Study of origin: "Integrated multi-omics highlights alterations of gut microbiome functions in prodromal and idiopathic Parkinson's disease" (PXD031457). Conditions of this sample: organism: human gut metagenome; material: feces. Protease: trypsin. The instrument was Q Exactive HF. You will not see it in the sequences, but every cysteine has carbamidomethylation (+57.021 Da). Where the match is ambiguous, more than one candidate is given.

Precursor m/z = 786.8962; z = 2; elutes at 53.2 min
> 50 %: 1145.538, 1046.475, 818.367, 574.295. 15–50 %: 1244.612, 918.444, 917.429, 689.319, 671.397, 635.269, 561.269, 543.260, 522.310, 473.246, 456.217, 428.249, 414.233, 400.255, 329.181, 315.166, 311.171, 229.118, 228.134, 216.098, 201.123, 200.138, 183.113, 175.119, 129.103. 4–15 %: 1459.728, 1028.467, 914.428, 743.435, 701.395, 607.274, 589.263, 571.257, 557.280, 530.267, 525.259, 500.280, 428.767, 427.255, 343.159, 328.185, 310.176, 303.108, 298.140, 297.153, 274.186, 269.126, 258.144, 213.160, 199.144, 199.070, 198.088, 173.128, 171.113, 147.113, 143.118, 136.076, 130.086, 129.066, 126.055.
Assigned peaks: y1 +R (175.119); y4 +PSN (473.246); y5 +T (574.295); y6 +D (689.319); y7 +E (818.367); y8 +V (917.429); y9 +E (1046.475); y10 +V (1145.538); y11 +V (1244.612); b2 +IS (201.123); b3 +Q (329.181); b4 +V (428.249); y4-NH3 (456.217); y9-H2O (1028.467); b2-H2O (183.113); b3-H2O (311.171); a2 (173.128); a4 (400.255); internal SQ-H2O (198.088); internal VV (199.144); internal QV-CO (200.138); internal SQ (216.098); internal QV (228.134); internal VE (229.118); internal SQV-H2O (297.153); internal VVE-H2O (310.176); internal SQV (315.166); internal VVE (328.185); internal SQVV (414.233); internal VVEV (427.255); y8 iso1 (918.444)
First choice: ISQVVEVEDTPSNR
Conf.: secure, 99%
Precursor error: -0.8 ppm
Backbone bonds with an ion: 10 of 13
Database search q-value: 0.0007